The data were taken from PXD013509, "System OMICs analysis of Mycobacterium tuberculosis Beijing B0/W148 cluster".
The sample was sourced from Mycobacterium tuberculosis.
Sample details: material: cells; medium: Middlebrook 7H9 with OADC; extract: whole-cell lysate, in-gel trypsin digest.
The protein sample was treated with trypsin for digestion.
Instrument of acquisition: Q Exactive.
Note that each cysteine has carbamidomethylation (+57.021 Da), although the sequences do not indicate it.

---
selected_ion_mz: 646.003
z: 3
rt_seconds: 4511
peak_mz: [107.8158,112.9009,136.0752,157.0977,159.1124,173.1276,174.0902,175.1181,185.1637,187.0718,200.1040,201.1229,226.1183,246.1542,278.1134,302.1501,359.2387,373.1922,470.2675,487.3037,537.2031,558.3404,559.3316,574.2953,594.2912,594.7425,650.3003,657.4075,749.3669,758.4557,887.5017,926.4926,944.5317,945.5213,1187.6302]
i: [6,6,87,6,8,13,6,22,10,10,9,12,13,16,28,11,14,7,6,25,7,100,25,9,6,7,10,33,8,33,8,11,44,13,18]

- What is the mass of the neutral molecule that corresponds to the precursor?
  Subtract 1.00728 from the m/z and multiply the result by 3: 1934.987 Da.

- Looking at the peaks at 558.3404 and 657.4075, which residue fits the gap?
  Measured gap 99.0671 versus residue mass 99.0684: a match to valine (V).

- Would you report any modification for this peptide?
  None.

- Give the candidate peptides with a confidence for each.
  1) GGYAGMLVGSVGETVAQLAR (confidence 0.99)

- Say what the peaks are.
  immonium Y: 136.08
internal VG: 157.10
internal TV-CO: 173.13
y1: 175.12
internal GE: 187.07
internal AQ: 200.10
internal TV: 201.12
y2: 246.15
b3: 278.11
y3: 359.24
internal AGML: 373.19
y4-NH3: 470.27
y4: 487.30
b6: 537.20
y5: 558.34
b7: 650.30
y6: 657.41
b8: 749.37
y7: 758.46
y8: 887.50
y9-H2O: 926.49
y9: 944.53
y12: 1187.63

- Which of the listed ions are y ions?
  y1, y2, y3, y4, y5, y6, y7, y8, y9 and y12.

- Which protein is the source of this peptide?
  Universal stress protein Rv2623 (Rv2623, P9WFD7), residues 267 to 286.

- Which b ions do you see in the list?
  b3, b6, b7 and b8.

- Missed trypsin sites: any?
  None.